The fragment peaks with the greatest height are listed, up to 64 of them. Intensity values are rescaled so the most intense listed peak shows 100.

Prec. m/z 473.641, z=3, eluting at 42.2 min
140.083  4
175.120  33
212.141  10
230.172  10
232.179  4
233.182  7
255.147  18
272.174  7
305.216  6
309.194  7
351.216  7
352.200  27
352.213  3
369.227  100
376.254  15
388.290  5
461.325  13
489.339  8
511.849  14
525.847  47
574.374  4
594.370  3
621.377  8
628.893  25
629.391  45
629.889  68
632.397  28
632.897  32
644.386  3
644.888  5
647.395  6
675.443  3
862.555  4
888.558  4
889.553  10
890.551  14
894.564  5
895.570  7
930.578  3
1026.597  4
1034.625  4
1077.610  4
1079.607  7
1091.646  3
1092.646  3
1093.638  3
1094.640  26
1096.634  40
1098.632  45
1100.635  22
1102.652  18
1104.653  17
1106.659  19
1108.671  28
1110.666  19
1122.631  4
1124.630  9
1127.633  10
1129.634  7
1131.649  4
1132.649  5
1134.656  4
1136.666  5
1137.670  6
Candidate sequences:
  [TMTpro]-ALK[TMTpro]EPPR - 99%
PTMs: a TMTpro tag on the N-terminus and a TMTpro tag on K3
Matched intensity: 31%
Bond coverage: 6 of 6
Protein: Large ribosomal subunit protein uL11 (Rpl12, P35979)
Residues: 84-90
Taxon: Mus musculus
Measured neutral mass: 1417.901 Da
Ion assignments:
140.083  4 ?
175.120  33 y1
212.141  10 ?
230.172  10 ?
232.179  4 ?
233.182  7 ?
255.147  18 y2-17
272.174  7 y2
305.216  6 cleaved tag
309.194  7 ?
351.216  7 y3-18
352.200  27 y3-17
352.213  3 ?
369.227  100 y3
376.254  15 b1
388.290  5 ?
461.325  13 b3^2
489.339  8 b2
511.849  14 ?
525.847  47 b4^2
574.374  4 b5^2
594.370  3 ?
621.377  8 ?
628.893  25 ?
629.391  45 ?
629.889  68 ?
632.397  28 ?
632.897  32 ?
644.386  3 ?
644.888  5 ?
647.395  6 ?
675.443  3 internal LK[TMTpro]E
862.555  4 ?
888.558  4 ?
889.553  10 ?
890.551  14 ?
894.564  5 ?
895.570  7 ?
930.578  3 y5
1026.597  4 ?
1034.625  4 ?
1077.610  4 ?
1079.607  7 ?
1091.646  3 ?
1092.646  3 ?
1093.638  3 ?
1094.640  26 ?
1096.634  40 ?
1098.632  45 ?
1100.635  22 ?
1102.652  18 ?
1104.653  17 ?
1106.659  19 ?
1108.671  28 ?
1110.666  19 ?
1122.631  4 ?
1124.630  9 ?
1127.633  10 ?
1129.634  7 ?
1131.649  4 ?
1132.649  5 ?
1134.656  4 ?
1136.666  5 ?
1137.670  6 ?

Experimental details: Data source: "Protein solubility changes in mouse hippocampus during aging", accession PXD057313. Sampled organism(s): Mus musculus. The proteins had been digested by trypsin. MS/MS on Orbitrap Exploris 480, fragmentation by HCD.